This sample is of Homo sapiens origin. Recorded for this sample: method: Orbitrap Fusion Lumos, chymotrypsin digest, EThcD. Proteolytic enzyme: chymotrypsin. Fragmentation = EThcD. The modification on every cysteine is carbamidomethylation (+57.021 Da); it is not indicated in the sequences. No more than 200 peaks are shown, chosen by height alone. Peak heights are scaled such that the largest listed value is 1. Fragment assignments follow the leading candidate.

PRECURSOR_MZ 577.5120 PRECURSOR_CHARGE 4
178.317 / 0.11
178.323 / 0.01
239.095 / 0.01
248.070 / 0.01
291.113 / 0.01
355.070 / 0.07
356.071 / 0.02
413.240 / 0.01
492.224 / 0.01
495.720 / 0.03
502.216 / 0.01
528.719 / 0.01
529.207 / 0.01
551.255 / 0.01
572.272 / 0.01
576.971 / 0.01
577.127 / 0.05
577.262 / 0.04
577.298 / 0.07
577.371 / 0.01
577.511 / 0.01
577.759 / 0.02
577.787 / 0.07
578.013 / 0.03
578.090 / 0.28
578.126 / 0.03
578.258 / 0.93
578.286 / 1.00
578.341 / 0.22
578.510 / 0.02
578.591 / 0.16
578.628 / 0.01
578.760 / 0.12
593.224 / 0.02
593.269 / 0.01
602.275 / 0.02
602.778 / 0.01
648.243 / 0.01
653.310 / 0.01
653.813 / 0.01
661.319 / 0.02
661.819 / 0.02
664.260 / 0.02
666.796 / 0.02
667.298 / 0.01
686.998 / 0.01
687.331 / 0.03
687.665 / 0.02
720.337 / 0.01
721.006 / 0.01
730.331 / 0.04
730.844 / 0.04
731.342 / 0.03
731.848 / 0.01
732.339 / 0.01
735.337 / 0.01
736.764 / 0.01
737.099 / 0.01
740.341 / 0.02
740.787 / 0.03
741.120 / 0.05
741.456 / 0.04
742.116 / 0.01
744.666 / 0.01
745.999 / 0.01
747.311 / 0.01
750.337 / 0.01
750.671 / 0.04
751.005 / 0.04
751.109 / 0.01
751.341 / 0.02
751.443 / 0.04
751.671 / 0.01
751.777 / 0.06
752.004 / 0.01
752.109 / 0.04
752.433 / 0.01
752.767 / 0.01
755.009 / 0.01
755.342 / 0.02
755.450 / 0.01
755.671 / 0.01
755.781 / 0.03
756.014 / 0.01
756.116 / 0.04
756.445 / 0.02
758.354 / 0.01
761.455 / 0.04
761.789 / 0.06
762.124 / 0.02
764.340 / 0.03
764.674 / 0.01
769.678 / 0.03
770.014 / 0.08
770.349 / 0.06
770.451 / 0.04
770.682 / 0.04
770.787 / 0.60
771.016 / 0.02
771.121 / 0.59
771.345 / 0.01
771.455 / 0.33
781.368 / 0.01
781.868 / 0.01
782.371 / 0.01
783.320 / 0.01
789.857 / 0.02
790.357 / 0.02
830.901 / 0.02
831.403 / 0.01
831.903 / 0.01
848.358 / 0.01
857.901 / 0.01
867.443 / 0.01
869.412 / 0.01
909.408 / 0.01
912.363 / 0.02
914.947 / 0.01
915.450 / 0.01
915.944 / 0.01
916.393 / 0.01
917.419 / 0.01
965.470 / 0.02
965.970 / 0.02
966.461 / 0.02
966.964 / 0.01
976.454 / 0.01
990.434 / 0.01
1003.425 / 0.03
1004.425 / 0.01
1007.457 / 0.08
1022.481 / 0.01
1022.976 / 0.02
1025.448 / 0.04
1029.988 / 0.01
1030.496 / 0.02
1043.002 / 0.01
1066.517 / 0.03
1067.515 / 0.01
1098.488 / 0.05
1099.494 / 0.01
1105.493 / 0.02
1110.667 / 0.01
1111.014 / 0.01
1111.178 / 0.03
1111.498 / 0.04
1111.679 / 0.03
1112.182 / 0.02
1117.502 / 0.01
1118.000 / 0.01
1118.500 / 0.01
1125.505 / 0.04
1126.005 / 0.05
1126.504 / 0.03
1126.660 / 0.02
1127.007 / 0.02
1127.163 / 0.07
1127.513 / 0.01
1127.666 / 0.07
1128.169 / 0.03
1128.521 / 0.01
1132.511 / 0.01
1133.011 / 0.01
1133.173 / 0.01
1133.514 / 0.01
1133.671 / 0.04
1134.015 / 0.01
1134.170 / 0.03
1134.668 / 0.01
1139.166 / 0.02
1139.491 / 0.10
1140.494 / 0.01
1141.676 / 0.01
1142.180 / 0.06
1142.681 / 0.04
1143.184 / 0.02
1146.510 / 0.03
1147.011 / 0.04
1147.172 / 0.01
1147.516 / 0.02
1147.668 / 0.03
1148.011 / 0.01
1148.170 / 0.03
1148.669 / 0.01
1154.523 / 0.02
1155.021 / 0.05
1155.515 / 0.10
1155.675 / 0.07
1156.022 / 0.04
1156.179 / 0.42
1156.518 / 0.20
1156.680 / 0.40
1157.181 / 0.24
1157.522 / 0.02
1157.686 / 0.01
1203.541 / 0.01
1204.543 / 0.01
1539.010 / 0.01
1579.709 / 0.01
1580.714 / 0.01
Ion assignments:
  248.070 b2
  492.224 c4
  502.216 c9²⁺
  572.272 b16³⁺
  577.511 p⁴⁺
  577.759 p⁴⁺+i
  578.013 p⁴⁺+2i
  593.224 y5
  593.269 c5
  602.275 c11²⁺
  602.778 c11²⁺+i
  648.243 z6
  653.310 z12²⁺
  653.813 z12²⁺+i
  661.319 y12²⁺
  661.819 y12²⁺+i
  664.260 y6
  666.796 c12²⁺
  667.298 c12²⁺+i
  686.998 c19³⁺
  687.331 y19³⁺
  687.665 y19³⁺+i
  730.331 c6
  730.844 c13²⁺
  731.342 c13²⁺+i
  731.848 c13²⁺+2i
  740.341 c20³⁺
  747.311 z7
  769.678 p³⁺
  770.014 p³⁺+i
  770.349 p³⁺+2i
  770.682 p³⁺+3i
  781.368 c14²⁺
  781.868 c14²⁺+i
  782.371 c14²⁺+2i
  789.857 z15²⁺
  790.357 z15²⁺+i
  830.901 c15²⁺
  831.403 c15²⁺+i
  831.903 c15²⁺+2i
  848.358 z8
  857.901 b16²⁺
  914.947 c17²⁺
  915.450 c17²⁺+i
  915.944 c17²⁺+2i
  916.393 c8
  965.470 c18²⁺
  965.970 c18²⁺+i
  976.454 z9
  1003.425 c9
  1004.425 c9+i
  1022.481 z19²⁺
  1022.976 z19²⁺+i
  1029.988 c19²⁺
  1030.496 c19²⁺+i
  1105.493 z10
  1203.541 c11
  1204.543 c11+i
  1579.709 z15+H
  1580.714 z15+H+i
Proposed sequence: SCQVTHEGSTVEKTVAPTECS
Confidence: 0.99
Modified residues: only the fixed ones
Chemical formula: C92H151N27O38S2
Calculated mass: 2306.0155 Da
Mass error: +1.5 ppm
Matched intensity: 11%
Measured neutral mass: 2306.019 Da
Order taken from the database: S1-C2, Q3-V4, E7-G8, T10-V11